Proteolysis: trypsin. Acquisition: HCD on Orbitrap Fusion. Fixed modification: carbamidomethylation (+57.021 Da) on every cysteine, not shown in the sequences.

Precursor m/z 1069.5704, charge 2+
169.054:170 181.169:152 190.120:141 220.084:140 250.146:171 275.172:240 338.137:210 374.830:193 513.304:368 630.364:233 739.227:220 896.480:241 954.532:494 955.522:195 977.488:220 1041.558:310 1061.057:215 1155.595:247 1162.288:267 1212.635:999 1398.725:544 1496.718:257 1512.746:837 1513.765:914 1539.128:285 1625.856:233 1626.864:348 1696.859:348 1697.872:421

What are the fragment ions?
y12	1212.635
y14	1512.746
y13	1398.725
y9	954.532
y16 iso1	1697.872
b6	513.304
y15 iso1	1626.864
y16	1696.859
y10	1041.558
y11	1155.595
y3	275.172
y15	1625.856
y6	630.364
parent-NH3 2+	1061.057

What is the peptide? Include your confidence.
- LASAVAINWGNSPNLNLQGAK - 0.99

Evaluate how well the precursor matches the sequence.
Error in ppm: -0.8 (calculated m/z 1069.5713).

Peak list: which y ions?
y3, y6, y9, y10, y11, y12, y13, y14, y15 and y16.